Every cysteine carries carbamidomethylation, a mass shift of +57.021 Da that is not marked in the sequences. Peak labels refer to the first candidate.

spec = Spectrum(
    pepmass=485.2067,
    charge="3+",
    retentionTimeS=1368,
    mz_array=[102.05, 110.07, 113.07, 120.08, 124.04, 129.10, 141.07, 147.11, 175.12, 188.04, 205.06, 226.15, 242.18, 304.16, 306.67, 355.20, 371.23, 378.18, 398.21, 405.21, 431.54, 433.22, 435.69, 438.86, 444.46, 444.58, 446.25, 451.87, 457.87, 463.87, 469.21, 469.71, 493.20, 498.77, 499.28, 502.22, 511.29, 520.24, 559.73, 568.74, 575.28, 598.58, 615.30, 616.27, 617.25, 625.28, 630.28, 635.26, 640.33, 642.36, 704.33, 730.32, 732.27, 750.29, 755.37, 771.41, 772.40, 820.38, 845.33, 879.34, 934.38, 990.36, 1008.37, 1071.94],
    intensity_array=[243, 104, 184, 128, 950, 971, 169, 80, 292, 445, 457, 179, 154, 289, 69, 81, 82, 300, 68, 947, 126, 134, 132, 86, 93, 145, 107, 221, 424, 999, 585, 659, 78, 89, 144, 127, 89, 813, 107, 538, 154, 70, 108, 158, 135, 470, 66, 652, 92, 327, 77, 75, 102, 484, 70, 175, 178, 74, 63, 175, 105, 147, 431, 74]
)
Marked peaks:
- 175.12: y1
- 304.16: y2
- 405.21: y3
- 520.24: y4
- 635.26: y5
- 750.29: y6
- 879.34: y7
- 1008.37: y8
- 568.74: y9²⁺
- 625.28: y10²⁺
- 205.06: b2
- 446.25: b4
- 575.28: b5
- 704.33: b6
- 934.38: b8
- 617.25: y5-H2O
- 990.36: y8-H2O
- 559.73: y9-H2O²⁺
- 616.27: y10-H2O²⁺
- 141.07: b2-CH4SO
- 511.29: b5-CH4SO
- 640.33: b6-CH4SO
- 463.87: precursor-CH4SO³⁺
- 242.18: int(LK)
- 371.23: int(LKE)
- 102.05: imm. E
Assignment: GM(ox)LKEEDDDTER [0.99]
Modified residues: oxidation on M2 | Theoretical neutral mass: 1452.6039 Da | Intensity explained: 51% | Protein: Protein canopy homolog 4 (CNPY4, Q8N129) | Location: 22-33 | Protein's organism: Homo sapiens | Order not shown by the fragments: G1-M2

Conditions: The biological material was derived from Homo sapiens. Fragmentation mode: HCD.